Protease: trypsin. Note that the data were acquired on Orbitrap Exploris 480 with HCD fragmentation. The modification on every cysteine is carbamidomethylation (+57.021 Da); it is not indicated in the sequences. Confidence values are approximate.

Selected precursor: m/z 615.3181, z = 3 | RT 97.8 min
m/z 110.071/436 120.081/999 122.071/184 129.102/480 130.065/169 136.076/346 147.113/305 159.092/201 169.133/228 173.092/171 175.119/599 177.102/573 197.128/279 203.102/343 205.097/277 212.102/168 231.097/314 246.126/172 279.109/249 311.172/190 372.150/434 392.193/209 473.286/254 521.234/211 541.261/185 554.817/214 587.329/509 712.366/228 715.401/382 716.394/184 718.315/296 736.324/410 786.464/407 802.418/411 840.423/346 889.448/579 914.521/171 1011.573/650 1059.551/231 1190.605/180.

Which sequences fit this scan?
- TENPVIMGLSSQNGQLR | very strong, 99%

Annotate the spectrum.
175.119: y1; 473.286: y4; 587.329: y5; 802.418: y7; 889.448: y8; 1059.551: y10; 1190.605: y11; 231.097: b2; 541.261: b5; 203.102: a2; 311.172: NPV internal

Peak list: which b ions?
b2 and b5.

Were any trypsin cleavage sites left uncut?
None.